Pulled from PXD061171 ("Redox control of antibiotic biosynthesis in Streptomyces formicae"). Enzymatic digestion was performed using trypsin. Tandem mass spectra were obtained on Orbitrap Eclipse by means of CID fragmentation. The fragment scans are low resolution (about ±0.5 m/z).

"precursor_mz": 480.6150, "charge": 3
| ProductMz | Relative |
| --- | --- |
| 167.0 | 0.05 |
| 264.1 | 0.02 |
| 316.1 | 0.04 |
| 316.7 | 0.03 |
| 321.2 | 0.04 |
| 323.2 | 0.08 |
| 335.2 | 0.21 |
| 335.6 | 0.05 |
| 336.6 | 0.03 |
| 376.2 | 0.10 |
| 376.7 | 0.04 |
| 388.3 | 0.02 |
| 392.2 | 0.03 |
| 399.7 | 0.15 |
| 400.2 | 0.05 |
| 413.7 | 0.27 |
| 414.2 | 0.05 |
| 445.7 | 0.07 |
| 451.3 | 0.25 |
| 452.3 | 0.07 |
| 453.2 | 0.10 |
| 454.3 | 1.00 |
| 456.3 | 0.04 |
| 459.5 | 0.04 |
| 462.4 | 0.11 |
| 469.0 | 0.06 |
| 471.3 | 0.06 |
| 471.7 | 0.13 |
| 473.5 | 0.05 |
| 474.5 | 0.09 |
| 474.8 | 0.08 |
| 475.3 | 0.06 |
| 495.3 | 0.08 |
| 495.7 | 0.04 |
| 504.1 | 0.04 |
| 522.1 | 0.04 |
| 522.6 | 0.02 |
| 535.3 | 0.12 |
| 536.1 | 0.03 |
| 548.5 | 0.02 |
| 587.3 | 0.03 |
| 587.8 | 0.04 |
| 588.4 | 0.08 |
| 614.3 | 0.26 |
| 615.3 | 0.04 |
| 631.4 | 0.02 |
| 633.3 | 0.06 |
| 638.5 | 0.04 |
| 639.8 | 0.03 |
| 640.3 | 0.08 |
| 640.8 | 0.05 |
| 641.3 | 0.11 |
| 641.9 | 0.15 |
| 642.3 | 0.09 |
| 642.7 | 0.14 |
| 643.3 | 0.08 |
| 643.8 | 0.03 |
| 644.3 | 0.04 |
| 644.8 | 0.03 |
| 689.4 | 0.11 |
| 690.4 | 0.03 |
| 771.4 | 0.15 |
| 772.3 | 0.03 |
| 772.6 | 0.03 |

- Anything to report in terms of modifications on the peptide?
  Yes. Present: a TMTpro tag on the N-terminus and a TMTpro tag on K7.

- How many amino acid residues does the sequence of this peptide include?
  The peptide is 7 residues long.

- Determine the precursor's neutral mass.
  Neutral mass = 3 × (m/z − 1.00728) = 1438.823 Da.

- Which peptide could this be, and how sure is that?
  [+304.2071]-MVPGHYK[+304.2071] (confidence 95%)

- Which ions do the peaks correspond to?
  451.3 y1
614.3 y2
376.2 y3^2
453.2 y5^2
535.3 b2
689.4 b4
413.7 b5^2
474.8 prec-18^3
452.3 y1+i
536.1 b2+i
615.3 y2+i
690.4 b4+i

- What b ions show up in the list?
  b2, b4 and b5.

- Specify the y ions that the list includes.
  y1, y2, y3 and y5.